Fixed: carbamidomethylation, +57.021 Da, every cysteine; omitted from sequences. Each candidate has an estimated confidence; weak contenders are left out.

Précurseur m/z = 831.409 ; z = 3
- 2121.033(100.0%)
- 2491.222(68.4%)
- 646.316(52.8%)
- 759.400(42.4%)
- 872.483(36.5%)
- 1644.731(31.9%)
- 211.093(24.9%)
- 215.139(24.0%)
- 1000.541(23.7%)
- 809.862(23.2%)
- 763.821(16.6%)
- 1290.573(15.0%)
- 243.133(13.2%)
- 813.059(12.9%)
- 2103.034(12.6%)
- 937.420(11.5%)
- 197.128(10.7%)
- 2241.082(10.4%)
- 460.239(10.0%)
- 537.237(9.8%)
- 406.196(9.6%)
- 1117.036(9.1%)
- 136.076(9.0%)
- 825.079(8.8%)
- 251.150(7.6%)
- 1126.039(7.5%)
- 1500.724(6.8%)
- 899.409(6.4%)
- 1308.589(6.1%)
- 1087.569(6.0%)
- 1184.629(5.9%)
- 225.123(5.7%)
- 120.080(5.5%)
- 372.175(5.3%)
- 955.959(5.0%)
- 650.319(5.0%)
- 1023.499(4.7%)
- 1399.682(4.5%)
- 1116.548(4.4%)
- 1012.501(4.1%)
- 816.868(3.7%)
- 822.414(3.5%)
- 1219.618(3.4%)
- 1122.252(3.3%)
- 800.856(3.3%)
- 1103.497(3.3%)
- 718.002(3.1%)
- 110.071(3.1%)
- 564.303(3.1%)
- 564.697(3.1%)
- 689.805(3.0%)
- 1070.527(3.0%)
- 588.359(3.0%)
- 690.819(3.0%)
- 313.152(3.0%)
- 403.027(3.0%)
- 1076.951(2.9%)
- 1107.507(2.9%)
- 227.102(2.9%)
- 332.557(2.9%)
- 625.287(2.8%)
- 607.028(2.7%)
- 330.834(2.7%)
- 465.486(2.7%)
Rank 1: ELEPLLCHSDNPSQLIWTSSR(+10), almost certain, 99%
Formula: C101[13C]6H168N26[15N]4O36S | Bond coverage: 13 of 20 | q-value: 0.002 | From protein: 3-keto-steroid reductase/17-beta-hydroxysteroid dehydrogenase 7 (HSD17B7, P56937) | Location: 152-172 | Taxon: Homo sapiens | Order not fixed by the main ion series: E1-L2, C7-H8, S9-N11, T18-R21
Peaks accounted for: 2121.033 = y18 | 646.316 = y5 | 759.400 = y6 | 872.483 = y7 | 215.139 = a2 | 1000.541 = y8 | 1290.573 = b11-H2O | 243.133 = b2 | 2103.034 = y18-H2O | 460.239 = y4 | 1117.036 = y19-NH3 2+ | 1500.724 = y13 | 899.409 = y15 2+ | 1308.589 = b11 | 1087.569 = y9 | 1184.629 = y10 | 225.123 = b2-H2O | 372.175 = b3 | 955.959 = y16 2+ | 1116.548 = y19-H2O 2+ | 1012.501 = y17 2+ | 110.071 = imm. H | 564.303 = b5-H2O | 313.152 = internal PSQ | 227.102 = internal EP

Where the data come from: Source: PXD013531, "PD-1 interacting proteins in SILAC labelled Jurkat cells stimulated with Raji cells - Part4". The analysed material came from Homo sapiens. Recorded for this sample: strain: Jurkat T cells with heavy-labelled Raji B cells; material: PD-1-OST affinity-purified complexes from cell lysate; extract: Strep-Tactin affinity purification. Peptides were produced with trypsin as the protease. The data come from Orbitrap Fusion Lumos. Note that fragments of known charge are reported as if singly charged.